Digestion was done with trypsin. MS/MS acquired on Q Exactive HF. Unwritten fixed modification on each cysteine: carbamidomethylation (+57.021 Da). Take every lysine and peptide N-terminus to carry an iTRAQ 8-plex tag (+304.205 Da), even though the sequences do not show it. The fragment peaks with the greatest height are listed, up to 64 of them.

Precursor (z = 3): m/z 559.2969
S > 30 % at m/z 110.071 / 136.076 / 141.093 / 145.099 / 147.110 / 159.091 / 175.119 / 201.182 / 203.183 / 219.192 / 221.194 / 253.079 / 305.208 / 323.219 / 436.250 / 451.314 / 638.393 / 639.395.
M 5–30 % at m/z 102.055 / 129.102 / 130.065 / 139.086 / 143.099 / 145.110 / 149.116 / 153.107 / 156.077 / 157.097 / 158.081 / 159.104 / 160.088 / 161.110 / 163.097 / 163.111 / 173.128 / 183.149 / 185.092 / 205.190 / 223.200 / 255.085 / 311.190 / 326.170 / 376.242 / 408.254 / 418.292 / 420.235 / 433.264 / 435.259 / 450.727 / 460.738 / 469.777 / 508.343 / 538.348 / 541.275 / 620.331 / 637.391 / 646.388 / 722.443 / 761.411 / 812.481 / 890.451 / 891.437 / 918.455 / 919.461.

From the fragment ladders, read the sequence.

Precursor (3+) at m/z 559.2969: neutral mass 1674.869 Da.

In the y series, reading runs from the C-terminus and begins at water plus a proton (19.018):
y1 451.314: +432.296 = K(+304.21)
y2 538.348: +87.034 = S
y3 639.395: +101.047 = T
Between the last y ion and the whole peptide (MH+): 1036.48 = unidentified residues

The b series is read from the N-terminus and starts from a proton (1.007):
b1 436.250: +435.243 = M with the terminal +304.21
b3 646.388: +210.138 = perhaps L/I + P (order unknown)
b4 761.411: +115.023 = D
b5 890.451: +129.040 = E

b 890.451 plus y 639.395 differs from the neutral mass plus two protons by 147.04 = M(+15.99)

Reading, N- to C-terminus: M{210.138}DEM[Oxidation]TSK (unresolved stretches are given as masses).

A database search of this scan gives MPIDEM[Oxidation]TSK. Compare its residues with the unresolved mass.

PI weighs 210.137, for the gap of 210.138.
The whole peptide comes to 1674.878 Da, against 1674.869 measured.

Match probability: 99%
Peak annotations:
102.055 → immonium E
305.208 → tag ion
311.190 → y3-H2O 2+
408.254 → a1
436.250 → b1
451.314 → y1
538.348 → y2
639.395 → y3
646.388 → b3
761.411 → b4
890.451 → b5